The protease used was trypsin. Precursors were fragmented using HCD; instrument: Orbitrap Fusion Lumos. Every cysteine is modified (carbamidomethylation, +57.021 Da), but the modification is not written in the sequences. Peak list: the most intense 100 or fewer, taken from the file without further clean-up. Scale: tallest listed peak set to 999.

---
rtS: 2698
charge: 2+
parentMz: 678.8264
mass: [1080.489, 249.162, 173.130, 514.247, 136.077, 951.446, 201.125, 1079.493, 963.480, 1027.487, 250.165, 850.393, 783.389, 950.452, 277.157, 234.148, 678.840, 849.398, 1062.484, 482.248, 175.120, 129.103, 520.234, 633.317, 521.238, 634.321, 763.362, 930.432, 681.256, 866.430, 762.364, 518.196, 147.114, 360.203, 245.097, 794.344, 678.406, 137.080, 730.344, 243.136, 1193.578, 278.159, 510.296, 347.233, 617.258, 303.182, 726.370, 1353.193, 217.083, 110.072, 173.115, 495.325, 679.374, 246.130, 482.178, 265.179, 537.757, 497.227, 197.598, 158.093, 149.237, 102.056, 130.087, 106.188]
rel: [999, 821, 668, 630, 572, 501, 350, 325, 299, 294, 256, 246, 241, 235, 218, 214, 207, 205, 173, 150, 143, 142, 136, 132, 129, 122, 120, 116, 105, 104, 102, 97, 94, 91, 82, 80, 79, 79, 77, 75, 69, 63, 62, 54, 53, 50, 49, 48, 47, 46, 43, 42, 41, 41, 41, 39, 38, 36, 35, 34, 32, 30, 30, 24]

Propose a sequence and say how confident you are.
- SLEPM[Oxidation]GSEYISK (prob. 99%)

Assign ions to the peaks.
147.114 is y1 | 234.148 is y2 | 347.233 is y3 | 510.296 is y4 | 726.370 is y6 | 783.389 is y7 | 930.432 is y8 | 1027.487 is y9 | 514.247 is y9++ | 201.125 is b2 | 129.103 is y1-H2O | 130.087 is y1-NH3 | 866.430 is y8-CH4SO | 482.248 is y9-CH4SO++ | 173.130 is a2 | 518.196 is int. PM[Oxidation]GSE | 681.256 is int. PM[Oxidation]GSEY | 102.056 is imm(E) | 136.077 is imm(Y) | 137.080 is imm(Y) isotope

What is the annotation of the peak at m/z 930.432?
The ion at m/z 930.432 is y8, corresponding to the last 8 residues (MGSEYISK), charge 1+.

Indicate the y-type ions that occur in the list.
y1, y2, y3, y4, y6, y7, y8 and y9.